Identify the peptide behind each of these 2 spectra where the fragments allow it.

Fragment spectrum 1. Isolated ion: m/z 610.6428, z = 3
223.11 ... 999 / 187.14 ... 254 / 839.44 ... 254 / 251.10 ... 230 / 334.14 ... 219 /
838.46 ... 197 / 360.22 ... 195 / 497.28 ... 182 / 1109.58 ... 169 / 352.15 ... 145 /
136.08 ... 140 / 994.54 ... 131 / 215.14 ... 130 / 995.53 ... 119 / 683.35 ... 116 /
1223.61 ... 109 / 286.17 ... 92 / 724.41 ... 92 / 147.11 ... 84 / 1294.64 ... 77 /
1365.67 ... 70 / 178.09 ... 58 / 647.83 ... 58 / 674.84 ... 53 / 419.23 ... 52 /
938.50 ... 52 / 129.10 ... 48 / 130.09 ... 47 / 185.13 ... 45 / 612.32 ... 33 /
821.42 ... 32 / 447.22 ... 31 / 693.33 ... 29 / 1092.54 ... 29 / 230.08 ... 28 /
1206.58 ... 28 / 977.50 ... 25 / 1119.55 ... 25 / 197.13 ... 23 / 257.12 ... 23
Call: SYTLAANNGVN(deam)NLHGGVK
Probability correct: 0.65
Competing matches: SYTLAANN(deam)GVNNLHGGVK, 0.25
The site of the modification is ambiguous.
Measured neutral mass: 1828.907 Da
Peak labels (top candidate): 129.10 (y1-H2O); 130.09 (y1-NH3); 136.08 (Y immonium); 147.11 (y1); 185.13 (int LA); 187.14 (int TL-CO); 197.13 (int TL-H2O); 215.14 (int TL); 223.11 (a2); 230.08 (int N(deam)N); 251.10 (b2); 257.12 (int AAN); 286.17 (y3-NH3); 334.14 (b3-H2O); 352.15 (b3); 360.22 (y4); 447.22 (b4-H2O); 497.28 (y5); 612.32 (y12++); 647.83 (y13++); 674.84 (y14-NH3++); 683.35 (y14++); 724.41 (y7); 839.44 (y8); 938.50 (y9); 995.53 (y10); 1092.54 (y11-NH3); 1109.58 (y11); 1206.58 (y12-NH3); 1223.61 (y12); 1294.64 (y13); 1365.67 (y14)

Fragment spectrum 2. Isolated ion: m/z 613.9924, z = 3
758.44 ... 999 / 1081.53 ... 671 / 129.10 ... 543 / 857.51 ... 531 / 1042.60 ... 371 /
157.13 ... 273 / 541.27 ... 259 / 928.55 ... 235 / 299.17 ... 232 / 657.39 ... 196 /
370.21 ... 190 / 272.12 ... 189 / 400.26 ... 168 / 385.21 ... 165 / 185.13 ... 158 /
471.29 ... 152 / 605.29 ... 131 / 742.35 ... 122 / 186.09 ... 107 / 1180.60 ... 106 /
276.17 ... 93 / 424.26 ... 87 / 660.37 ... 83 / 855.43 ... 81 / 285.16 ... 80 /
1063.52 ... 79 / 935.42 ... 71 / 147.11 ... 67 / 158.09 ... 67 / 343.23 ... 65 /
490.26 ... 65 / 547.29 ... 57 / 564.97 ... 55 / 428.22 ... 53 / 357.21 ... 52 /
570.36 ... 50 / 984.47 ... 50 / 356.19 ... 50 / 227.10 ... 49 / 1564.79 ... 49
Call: FKGDVIVPELHDASGQK
Probability correct: 0.75
Measured neutral mass: 1838.955 Da
Peak labels: 129.10 (y1-H2O); 147.11 (y1); 158.09 (b3-H2O++); 272.12 (int GDV); 276.17 (b2); 385.21 (int GDVI); 428.22 (y8++); 490.26 (y5); 541.27 (y10++); 547.29 (b5); 564.97 (y16+++); 605.29 (y6); 660.37 (b6); 742.35 (y7); 855.43 (y8); 984.47 (y9); 1063.52 (y10-H2O); 1081.53 (y10); 1180.60 (y11); 1564.79 (y15)

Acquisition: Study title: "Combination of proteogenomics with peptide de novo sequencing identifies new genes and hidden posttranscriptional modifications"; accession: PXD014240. Material from Sordaria macrospora was analysed. Recorded for this sample: strain: R19027 (wild type); genotype: wild type; genome: PRJNA391581; material: mycelium; time: 7 days; medium: BMM liquid medium; method: trypsin digestion, pH 8. The digestion used trypsin.